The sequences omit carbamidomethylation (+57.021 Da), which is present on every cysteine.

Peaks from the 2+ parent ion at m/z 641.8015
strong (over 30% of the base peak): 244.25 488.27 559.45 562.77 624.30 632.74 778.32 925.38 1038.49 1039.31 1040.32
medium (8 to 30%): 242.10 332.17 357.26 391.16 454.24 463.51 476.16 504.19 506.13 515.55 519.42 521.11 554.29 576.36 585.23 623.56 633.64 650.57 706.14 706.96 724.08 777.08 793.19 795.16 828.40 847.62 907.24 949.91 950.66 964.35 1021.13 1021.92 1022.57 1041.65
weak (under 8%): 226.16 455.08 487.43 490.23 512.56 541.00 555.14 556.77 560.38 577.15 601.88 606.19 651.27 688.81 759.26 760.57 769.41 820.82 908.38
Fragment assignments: y2 (244.25), y3 (391.16), y4 (488.27), y5 (559.45), y7 (793.19), y8 (907.24), y8 2+ (454.24), y9 (964.35), y10 2+ (562.77), y11 2+ (606.19), b5 (490.23), b7 (724.08), b8 (795.16), y2-H2O (226.16), b7-H2O or y6 (706.14), precursor-H2O 2+ (632.74), y5 isotope (560.38), y8 isotope (908.38)
Best match: ASCGNSFAPFPK, almost certain
Elemental formula: C57H83N15O17S
Calculated mass: 1281.5812 Da
Mass error: +5.6 ppm
Matched intensity: 39%
Cleavages seen: 9 of 11
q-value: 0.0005
Observed mass: 1281.588 Da
Order taken from the database: S6-F7, P11-K12

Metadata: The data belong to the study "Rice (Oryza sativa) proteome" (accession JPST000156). The origin of the sample is Oryza sativa. The sample: material: undifferentiated cultured cells; extract: tryptic digest; fraction: IEF fraction 5. For digestion, trypsin was used. The mass spectrometer used for acquisition was LTQ Orbitrap. Fragments were measured at unit resolution, so match them within 0.5 m/z.